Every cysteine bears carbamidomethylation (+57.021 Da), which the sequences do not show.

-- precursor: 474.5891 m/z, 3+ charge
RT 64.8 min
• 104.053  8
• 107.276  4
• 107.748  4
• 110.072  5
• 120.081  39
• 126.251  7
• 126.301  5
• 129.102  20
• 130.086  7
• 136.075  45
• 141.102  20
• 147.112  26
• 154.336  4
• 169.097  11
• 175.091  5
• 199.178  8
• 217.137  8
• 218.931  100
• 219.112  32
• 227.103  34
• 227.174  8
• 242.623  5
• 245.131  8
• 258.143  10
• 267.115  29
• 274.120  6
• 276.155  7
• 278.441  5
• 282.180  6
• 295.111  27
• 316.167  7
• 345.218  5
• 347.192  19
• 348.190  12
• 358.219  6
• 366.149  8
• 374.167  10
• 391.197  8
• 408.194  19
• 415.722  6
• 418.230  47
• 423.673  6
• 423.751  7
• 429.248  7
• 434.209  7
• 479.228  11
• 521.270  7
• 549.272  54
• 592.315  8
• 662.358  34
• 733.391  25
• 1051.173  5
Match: YMILAPAIMAAEK
Chance of being right: 0.99
Modifications: none; Cleavages seen: 10 of 12; Protein's organism: Drosophila melanogaster; Order taken from the database: Y1-M2, L4-A5
Peak annotations: 104.053 is Imm-M | 129.102 is y1-18 | 130.086 is y1-17 | 136.075 is Imm-Y | 141.102 is int(AP-28) | 147.112 is y1 | 169.097 is int(AP) | 217.137 is int(MI-28) | 227.174 is int(IL) | 245.131 is int(MI) | 258.143 is y2-18 | 267.115 is a2 | 274.120 is int(MAA) | 276.155 is y2 | 282.180 is int(LAP) | 295.111 is b2 | 316.167 is int(AIM) | 347.192 is y3 | 408.194 is b3 | 415.722 is y8^2 | 418.230 is y4 | 549.272 is y5 | 592.315 is b5 | 662.358 is y6 | 733.391 is y7

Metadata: In terms of species, the sample is from Drosophila melanogaster. Conditions of this sample: material: flight muscle. The protease used was trypsin. Instrument: Q Exactive HF; fragmentation: HCD.